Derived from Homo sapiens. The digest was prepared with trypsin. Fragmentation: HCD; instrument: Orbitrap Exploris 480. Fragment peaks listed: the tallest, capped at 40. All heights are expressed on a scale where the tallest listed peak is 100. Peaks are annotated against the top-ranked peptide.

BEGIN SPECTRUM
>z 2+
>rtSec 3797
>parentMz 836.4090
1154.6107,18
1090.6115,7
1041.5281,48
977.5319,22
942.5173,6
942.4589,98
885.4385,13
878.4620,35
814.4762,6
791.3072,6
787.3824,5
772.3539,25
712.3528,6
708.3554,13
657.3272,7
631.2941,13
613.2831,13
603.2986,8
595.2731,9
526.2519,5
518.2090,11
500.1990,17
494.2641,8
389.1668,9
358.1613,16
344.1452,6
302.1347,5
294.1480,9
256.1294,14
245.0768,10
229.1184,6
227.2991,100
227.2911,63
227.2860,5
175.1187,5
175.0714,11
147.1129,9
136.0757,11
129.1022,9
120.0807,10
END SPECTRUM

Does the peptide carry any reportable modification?
Yes, namely oxidation on M14.

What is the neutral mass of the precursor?
M = (m/z − 1.00728) × 2 = 1670.803 Da.

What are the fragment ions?
129.1022 = y1-H2O, 136.0757 = imm Y, 147.1129 = y1, 175.0714 = b2, 229.1184 = internal ID, 245.0768 = internal DE, 256.1294 = b3-H2O, 294.1480 = y2, 302.1347 = internal SVD, 344.1452 = internal VDE, 358.1613 = internal DEL, 389.1668 = b4, 494.2641 = y4, 500.1990 = b5-H2O, 518.2090 = b5, 603.2986 = a6, 613.2831 = b6-H2O, 631.2941 = b6, 657.3272 = y5, 708.3554 = y6-CH4SO, 712.3528 = b7-H2O, 772.3539 = y6, 787.3824 = b8, 878.4620 = y8-CH4SO, 885.4385 = y7, 942.4589 = y8, 977.5319 = y9-CH4SO, 1041.5281 = y9, 1090.6115 = y10-CH4SO, 1154.6107 = y10

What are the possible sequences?
1. SSVDELVGIDYSLM(ox)K (confidence 99%)

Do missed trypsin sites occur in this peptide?
No.